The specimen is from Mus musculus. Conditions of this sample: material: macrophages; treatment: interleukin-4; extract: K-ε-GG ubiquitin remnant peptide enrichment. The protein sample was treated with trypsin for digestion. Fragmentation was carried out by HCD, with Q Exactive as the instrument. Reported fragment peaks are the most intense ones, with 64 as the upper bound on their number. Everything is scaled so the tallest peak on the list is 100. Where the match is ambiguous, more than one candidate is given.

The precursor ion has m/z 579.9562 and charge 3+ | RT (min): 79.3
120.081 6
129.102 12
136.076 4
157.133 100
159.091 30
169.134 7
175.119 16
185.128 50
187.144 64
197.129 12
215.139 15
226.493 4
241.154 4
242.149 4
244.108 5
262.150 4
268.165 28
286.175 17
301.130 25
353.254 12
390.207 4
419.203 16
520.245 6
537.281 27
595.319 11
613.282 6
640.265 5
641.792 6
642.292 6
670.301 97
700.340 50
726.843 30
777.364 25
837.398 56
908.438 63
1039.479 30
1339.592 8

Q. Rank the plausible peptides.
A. ALTLGGWMAHYFQSR 0.99

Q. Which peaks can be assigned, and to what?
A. {"Imm-F": 120.08, "Imm-Y": 136.08, "a2": 157.13, "Imm-W": 159.09, "y1": 175.12, "b2": 185.13, "LT-CO internal": 187.14, "LT-H2O internal": 197.13, "LT internal": 215.14, "GW internal": 244.11, "y2": 262.15, "b3-H2O": 268.17, "b3": 286.18, "HY internal": 301.13, "y3": 390.21, "y6^2": 419.20, "y8^2": 520.25, "y4": 537.28, "y9^2": 613.28, "y10^2": 641.79, "y10^2+i": 642.29, "y11^2": 670.30, "y5": 700.34, "y12^2": 726.84, "y13^2": 777.36, "y6": 837.40, "y7": 908.44, "y8": 1039.48, "y11": 1339.59}

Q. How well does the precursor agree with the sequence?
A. Calc. m/z 579.9558, error +0.6 ppm.

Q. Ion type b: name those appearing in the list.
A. b2 and b3.

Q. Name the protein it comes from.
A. Histone-lysine N-methyltransferase KMT5C (Kmt5c, Q6Q783), residues 67 to 81.